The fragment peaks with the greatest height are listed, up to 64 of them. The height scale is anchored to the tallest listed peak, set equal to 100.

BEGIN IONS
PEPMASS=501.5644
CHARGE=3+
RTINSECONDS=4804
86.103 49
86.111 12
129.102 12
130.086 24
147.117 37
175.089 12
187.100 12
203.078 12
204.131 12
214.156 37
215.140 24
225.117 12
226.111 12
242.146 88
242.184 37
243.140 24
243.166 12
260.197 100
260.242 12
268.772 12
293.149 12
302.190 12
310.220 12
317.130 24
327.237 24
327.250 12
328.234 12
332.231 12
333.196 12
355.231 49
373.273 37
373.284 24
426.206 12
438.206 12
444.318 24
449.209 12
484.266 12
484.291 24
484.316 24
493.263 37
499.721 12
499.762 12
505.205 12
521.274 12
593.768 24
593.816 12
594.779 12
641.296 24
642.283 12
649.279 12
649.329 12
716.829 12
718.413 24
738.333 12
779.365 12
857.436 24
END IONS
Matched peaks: y1 = 147.117, y2 = 204.131, y7 = 641.296, y8 = 738.333, y9++ = 438.206, y12++ = 593.768, b2 = 203.078, b3 = 317.130, y1-H2O = 129.102, y1-NH3 = 130.086, y2-NH3 = 187.100, y13-NH3++ = 642.283, a2 = 175.089
Hits: {"AMNPVDHPHGGGEGK": 0.99}
Modified residues: none
Monoisotopic mass: 1501.6732 Da
Intensity explained: 19%
Bond coverage: 7 of 14
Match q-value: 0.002
Protein match: Large ribosomal subunit protein uL2 (rplB, P56030)
Position in protein: 225-239
Precursor neutral mass: 1501.671 Da
Order not fixed by the main ion series: A1-M2, P4-D6, H9-E13

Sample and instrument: Conditions of this sample: organism: Helicobacter pylori. Proteins were subjected to digestion with trypsin.